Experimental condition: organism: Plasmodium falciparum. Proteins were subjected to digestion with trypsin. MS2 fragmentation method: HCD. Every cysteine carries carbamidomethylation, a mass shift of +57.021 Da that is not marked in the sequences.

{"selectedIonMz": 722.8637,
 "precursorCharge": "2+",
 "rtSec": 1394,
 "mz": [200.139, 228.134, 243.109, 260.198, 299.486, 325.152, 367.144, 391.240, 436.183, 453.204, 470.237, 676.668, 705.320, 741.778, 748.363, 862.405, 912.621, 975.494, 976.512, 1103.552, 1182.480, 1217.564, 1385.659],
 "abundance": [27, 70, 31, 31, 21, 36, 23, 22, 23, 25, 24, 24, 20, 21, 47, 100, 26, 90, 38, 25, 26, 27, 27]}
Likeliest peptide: INNQLNNNEMIK, confident, 99%
PTMs: none
Molecular formula: C59H101N19O21S
Error: -0.8 ppm
Explained intensity: 66%
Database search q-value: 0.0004
Stretches of unproven order: I1-N2, N7-E9, I11-K12
What each peak is: 200.139 [a2], 228.134 [b2], 243.109 [int NQ], 260.198 [y2], 325.152 [b3-NH3], 391.240 [y3], 453.204 [b4-NH3], 470.237 [b4], 748.363 [y6], 862.405 [y7], 975.494 [y8], 1103.552 [y9]